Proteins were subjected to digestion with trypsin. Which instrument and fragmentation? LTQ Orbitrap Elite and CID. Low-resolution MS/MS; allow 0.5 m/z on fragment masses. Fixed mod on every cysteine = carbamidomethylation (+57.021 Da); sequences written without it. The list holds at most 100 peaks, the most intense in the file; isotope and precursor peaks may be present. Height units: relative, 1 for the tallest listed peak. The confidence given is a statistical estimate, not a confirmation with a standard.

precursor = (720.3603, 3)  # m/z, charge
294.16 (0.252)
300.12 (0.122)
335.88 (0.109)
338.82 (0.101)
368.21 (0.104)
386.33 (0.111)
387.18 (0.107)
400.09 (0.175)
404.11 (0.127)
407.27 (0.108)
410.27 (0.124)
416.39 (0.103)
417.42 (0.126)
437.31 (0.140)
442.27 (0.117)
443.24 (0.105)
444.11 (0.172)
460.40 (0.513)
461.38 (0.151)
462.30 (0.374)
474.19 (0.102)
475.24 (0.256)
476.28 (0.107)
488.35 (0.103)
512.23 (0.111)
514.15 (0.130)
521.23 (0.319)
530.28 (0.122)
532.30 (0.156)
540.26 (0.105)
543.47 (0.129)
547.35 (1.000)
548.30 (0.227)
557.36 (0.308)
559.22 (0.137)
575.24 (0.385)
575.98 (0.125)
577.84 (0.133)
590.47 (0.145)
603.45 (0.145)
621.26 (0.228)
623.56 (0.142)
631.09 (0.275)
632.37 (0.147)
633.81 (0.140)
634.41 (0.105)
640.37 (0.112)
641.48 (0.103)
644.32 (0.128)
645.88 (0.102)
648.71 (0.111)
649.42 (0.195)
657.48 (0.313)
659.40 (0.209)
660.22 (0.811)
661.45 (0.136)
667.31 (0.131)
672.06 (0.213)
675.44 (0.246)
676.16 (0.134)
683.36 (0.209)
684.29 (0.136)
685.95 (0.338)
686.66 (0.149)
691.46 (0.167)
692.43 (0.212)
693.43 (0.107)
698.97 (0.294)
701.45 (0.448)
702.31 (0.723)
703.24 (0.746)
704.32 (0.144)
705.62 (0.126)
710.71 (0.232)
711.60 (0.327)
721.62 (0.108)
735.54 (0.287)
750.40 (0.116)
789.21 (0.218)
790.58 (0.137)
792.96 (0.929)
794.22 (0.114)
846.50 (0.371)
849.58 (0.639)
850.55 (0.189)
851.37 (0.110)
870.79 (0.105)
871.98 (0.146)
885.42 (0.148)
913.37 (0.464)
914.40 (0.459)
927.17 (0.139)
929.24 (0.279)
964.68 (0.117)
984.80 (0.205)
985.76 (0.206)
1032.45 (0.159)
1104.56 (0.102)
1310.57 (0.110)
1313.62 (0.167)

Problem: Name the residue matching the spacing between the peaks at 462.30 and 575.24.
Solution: The peaks are 112.94 apart, matching leucine or isoleucine (L/I) with residue mass 113.08.

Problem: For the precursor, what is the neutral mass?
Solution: It is 2158.059 Da, since (m/z − 1.00728) × 3 gives that value.

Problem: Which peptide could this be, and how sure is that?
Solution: DSMGAIDVPADKLWGAQTQR [confident, 99%]

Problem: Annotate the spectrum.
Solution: y3 404.11; b5 462.30; y4 532.30; b6-H2O 557.36; b6 575.24; y5 603.45; b13^2 657.48; y6 660.22; y12^2 685.95; y13^2 735.54; b14^2 750.40; y14^2 792.96; y7 846.50; y15^2 849.58; y17^2 913.37; b18^2 929.24; b13 1313.62

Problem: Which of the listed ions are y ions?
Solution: y3, y4, y5, y6, y7, y12, y13, y14, y15 and y17.

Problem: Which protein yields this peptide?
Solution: Fumarate hydratase class II (fumC, Q8X769), residues 9 to 28.

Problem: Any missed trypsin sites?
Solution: 1 missed, following K12.